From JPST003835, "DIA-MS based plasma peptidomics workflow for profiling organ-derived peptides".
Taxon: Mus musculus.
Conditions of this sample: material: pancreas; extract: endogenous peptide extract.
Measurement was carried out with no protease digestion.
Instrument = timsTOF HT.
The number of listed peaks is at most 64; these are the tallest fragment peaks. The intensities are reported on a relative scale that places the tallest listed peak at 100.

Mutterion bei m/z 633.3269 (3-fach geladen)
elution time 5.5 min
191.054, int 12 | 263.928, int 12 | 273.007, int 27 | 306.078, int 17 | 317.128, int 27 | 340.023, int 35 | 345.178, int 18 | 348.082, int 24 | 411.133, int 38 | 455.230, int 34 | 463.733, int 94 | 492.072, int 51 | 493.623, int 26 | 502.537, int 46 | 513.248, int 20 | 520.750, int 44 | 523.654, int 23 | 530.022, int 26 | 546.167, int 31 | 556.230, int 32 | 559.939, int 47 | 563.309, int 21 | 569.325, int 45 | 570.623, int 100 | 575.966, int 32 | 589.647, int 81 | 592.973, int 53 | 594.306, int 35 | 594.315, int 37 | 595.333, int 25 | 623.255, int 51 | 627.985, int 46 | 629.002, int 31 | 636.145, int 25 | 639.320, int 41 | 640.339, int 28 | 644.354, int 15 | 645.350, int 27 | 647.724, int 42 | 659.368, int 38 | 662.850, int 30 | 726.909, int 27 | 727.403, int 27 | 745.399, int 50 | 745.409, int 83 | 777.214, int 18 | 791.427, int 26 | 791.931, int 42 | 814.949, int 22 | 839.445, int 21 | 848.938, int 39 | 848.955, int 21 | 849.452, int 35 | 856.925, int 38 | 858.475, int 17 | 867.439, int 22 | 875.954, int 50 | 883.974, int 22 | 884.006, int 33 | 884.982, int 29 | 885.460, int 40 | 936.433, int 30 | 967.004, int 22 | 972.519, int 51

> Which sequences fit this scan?
MANEKHSKNITQRGNVA
Confidence in the match: very strong, 99%
Runners-up: none

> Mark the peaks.
317.128 (b3), 463.733 (b8^2), 520.750 (b9^2), 589.647 (y16^3), 644.354 (y6), 662.850 (y12^2), 726.909 (y13^2), 745.399 (y7), 791.427 (y14^2), 791.931 (y14^2+i), 839.445 (y15-H2O^2), 858.475 (y8), 883.974 (y16^2), 972.519 (y9)